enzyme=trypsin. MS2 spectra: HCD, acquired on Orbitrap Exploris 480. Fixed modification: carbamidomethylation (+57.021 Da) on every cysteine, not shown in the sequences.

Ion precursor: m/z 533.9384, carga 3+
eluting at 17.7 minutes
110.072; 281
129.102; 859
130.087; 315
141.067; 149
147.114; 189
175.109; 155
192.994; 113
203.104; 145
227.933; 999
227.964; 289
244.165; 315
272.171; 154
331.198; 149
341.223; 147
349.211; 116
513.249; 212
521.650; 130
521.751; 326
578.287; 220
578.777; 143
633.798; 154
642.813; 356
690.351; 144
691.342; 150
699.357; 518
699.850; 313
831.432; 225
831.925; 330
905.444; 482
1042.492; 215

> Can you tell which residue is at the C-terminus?
K, lysine.

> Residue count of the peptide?
Residue count: 13.

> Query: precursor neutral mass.
M = (m/z − 1.00728) × 3 = 1598.793 Da.

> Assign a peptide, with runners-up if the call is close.
TTLEIHNTEEREK (prob. 0.99)

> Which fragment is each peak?
110.072 -> imm H, 129.102 -> y1-H2O, 130.087 -> y1-NH3, 147.114 -> y1, 175.109 -> a2, 203.104 -> b2, 521.751 -> y8++, 578.287 -> y9++, 633.798 -> y10-H2O++, 642.813 -> y10++, 690.351 -> y5, 699.357 -> y11++, 905.444 -> y7, 1042.492 -> y8

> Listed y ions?
y1, y5, y7, y8, y9, y10 and y11.

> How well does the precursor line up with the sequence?
theoretical_mz=533.9373; error=+2.1 ppm.